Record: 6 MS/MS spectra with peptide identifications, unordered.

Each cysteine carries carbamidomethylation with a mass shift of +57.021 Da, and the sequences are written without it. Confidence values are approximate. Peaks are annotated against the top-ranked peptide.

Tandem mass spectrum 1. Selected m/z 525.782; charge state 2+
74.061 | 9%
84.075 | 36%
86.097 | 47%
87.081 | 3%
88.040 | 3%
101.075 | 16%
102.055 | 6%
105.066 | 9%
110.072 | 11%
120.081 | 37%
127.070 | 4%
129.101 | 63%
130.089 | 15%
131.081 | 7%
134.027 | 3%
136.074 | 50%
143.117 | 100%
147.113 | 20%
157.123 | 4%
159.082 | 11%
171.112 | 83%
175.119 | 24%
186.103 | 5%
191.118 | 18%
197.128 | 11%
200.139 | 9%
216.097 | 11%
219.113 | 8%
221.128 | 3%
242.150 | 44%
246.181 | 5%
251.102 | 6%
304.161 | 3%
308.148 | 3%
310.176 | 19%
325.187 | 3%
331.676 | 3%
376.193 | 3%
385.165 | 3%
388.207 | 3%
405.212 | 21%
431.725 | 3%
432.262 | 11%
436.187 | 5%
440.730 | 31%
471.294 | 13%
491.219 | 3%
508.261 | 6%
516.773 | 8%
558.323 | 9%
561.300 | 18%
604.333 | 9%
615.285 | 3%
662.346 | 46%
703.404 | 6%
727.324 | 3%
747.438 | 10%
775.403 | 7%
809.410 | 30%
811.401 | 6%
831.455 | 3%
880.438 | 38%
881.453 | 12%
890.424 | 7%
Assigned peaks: y1 (175.119); y2 (304.161); y4 (561.300); y5 (662.346); y5^2 (331.676); y6 (809.410); y6^2 (405.212); y7^2 (440.730); b2 (171.112); b3 (242.150); y7-H2O^2 (431.725); a2 (143.117); precursor-H2O^2 (516.773); internal AF-CO (191.118); internal AF (219.113); T immonium (74.061); L/I immonium (86.097); E immonium (102.055); F immonium (120.081)
Best match: GLAFTEKER
Confidence: confident

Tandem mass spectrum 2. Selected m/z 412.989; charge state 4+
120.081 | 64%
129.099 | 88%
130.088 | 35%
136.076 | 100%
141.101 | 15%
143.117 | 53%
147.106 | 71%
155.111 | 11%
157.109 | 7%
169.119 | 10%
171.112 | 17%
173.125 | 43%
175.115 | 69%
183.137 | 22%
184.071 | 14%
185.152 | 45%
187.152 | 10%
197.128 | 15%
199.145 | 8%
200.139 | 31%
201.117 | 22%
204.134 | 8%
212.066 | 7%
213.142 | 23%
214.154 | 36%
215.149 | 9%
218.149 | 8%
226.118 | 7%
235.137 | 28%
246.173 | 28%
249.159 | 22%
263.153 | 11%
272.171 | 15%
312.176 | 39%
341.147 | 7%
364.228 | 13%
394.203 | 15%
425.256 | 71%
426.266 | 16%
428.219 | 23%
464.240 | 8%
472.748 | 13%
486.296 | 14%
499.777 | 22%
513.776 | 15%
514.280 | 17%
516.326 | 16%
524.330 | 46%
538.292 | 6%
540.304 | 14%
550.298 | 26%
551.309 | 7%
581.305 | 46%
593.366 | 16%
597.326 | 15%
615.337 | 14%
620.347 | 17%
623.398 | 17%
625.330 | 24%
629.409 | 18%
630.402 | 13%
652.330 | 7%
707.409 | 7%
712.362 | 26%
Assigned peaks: y2 (312.176); y3 (425.256); y4 (524.330); y5 (623.398); b9^2 (464.240); b10^2 (513.776); y1-H2O (157.109); b3-H2O^2 (141.101); b10^2 13C (514.280)
Best match: KGLCKPGDAVVVLHR
Confidence: fairly confident

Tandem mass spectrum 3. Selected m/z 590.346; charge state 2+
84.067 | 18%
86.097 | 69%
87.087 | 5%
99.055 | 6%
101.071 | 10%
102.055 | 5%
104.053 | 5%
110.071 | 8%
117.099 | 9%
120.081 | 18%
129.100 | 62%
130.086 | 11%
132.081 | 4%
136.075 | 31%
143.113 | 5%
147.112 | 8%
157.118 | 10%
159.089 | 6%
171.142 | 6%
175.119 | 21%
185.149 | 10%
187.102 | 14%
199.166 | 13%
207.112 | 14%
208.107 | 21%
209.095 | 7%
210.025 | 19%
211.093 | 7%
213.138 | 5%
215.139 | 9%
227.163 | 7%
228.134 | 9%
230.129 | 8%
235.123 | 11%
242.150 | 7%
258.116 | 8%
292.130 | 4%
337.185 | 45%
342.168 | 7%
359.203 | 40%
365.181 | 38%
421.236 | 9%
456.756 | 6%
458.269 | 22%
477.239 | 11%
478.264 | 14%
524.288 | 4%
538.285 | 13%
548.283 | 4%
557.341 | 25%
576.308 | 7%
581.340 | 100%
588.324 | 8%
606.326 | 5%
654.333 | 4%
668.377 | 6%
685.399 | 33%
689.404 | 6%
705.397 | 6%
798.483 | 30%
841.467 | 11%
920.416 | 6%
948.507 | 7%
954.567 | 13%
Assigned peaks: y1 (175.119); y3 (359.203); y4 (458.269); y5 (557.341); y6 (685.399); y7 (798.483); y9 (954.567); y6-NH3 (668.377); b2-H2O (208.107); b2-NH3 (209.095); b4-NH3 (365.181); b5-NH3 (478.264); b6-NH3 (606.326); b7-NH3 (705.397); a1 (101.071); precursor-H2O^2 (581.340); internal QV (228.134); internal LQ (242.150); L/I immonium (86.097)
Best match: QPGVLQVVPSR
Confidence: confident

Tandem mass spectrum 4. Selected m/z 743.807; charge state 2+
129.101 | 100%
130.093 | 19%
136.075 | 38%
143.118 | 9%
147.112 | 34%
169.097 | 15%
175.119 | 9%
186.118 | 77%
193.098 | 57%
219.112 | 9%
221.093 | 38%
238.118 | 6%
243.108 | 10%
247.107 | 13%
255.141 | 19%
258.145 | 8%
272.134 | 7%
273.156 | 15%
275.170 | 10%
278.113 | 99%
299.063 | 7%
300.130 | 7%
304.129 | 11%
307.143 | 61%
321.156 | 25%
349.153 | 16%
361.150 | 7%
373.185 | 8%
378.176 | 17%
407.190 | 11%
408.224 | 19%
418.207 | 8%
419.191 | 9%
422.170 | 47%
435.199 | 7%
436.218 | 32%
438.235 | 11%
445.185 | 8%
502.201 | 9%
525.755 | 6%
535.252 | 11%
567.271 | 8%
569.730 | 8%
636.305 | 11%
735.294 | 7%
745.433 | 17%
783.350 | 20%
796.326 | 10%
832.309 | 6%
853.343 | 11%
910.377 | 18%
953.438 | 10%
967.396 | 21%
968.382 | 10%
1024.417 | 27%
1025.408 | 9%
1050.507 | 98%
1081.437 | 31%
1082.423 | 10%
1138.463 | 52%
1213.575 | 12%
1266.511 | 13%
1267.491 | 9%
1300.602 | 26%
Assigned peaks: y1 (147.112); y2 (307.143); y3 (422.170); y4 (535.252); y5 (636.305); y6 (796.326); y7 (853.343); y8 (910.377); y9 (967.396); y10 (1024.417); y11 (1081.437); y12 (1138.463); y12^2 (569.730); y14 (1266.511); b2 (221.093); b3 (278.113); b4 (349.153); y1-H2O (129.101); b6-H2O (445.185); b7-H2O (502.201); a2 (193.098); a4 (321.156); precursor-NH3^2 (735.294); internal GAGG (243.108); Y immonium (136.075)
Best match: GYGAGGGGGGCTIDCK
Confidence: confident
Another precursor seems to contribute: GKSYPAVSEEYQK/2 at m/z 743.36, with b3 (273.156); y2 (275.170); b4 (436.218); y3 (438.235); y6 (783.350); y9 (1050.507); y10 (1213.575); y11 (1300.602)

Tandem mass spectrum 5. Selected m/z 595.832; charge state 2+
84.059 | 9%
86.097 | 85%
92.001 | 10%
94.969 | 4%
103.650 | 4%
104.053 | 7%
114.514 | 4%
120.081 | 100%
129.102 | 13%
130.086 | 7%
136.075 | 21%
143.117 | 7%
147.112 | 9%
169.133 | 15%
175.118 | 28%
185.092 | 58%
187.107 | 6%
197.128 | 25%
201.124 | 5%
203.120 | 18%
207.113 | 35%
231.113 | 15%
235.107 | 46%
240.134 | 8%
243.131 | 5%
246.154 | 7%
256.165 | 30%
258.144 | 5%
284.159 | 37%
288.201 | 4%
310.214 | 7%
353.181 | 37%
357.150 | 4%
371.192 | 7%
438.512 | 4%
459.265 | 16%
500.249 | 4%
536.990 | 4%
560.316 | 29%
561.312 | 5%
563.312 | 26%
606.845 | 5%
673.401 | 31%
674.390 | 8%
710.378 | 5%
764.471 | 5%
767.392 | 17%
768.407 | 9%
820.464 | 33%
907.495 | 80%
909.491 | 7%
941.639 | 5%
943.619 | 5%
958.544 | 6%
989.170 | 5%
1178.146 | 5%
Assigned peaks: y1 (175.118); y2 (246.154); y4 (459.265); y5 (560.316); y6 (673.401); y7 (820.464); y8 (907.495); b2 (185.092); b3 (284.159); b4 (371.192); b4-H2O (353.181); b5-H2O (500.249); a3 (256.165); internal VS (187.107); internal SF-CO (207.113); internal SF (235.107); internal AVS-H2O (240.134); internal AVS (258.144); L/I immonium (86.097); F immonium (120.081)
Best match: [Acetyl]-AAVSFLTNVAR
Confidence: confident

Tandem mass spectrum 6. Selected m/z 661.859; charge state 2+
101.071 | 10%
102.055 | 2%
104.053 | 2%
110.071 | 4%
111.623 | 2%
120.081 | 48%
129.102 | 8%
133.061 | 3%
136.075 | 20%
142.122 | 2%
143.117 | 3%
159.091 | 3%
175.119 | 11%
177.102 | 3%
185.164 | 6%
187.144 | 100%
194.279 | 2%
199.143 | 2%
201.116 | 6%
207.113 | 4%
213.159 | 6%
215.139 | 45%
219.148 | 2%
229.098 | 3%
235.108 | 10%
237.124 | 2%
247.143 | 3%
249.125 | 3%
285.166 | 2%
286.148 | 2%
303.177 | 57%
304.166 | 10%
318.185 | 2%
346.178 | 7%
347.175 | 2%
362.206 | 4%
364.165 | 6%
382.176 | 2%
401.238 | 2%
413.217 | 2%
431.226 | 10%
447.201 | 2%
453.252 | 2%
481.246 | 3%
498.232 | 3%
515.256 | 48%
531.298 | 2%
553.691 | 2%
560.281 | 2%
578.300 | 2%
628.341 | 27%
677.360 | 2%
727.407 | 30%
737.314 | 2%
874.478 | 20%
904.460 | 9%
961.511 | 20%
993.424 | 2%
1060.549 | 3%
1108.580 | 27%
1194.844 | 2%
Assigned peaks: y1 (175.119); y2 (303.177); y4 (515.256); y5 (628.341); y6 (727.407); y7 (874.478); y8 (961.511); y9 (1108.580); b2 (215.139); b3 (362.206); y2-H2O (285.166); y2-NH3 (286.148); y4-NH3 (498.232); b4-H2O (431.226); b5-H2O (578.300); b6-H2O (677.360); a2 (187.144); internal VI-CO (185.164); internal FS-CO (207.113); internal VI (213.159); internal FV-CO (219.148); internal FS (235.108); internal FV (247.143); internal FSF-H2O (364.165); internal FSF (382.176); internal FSFV (481.246); Q immonium (101.071); F immonium (120.081)
Best match: TIFSFVIPDQR
Confidence: confident

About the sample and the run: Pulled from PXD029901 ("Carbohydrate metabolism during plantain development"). Derived from Musa AAB Group. Recorded for this sample: material: fruit pulp; extract: phenol extraction, ammonium acetate precipitation, tryptic digest. Proteolysis: trypsin. The instrument used was Q Exactive.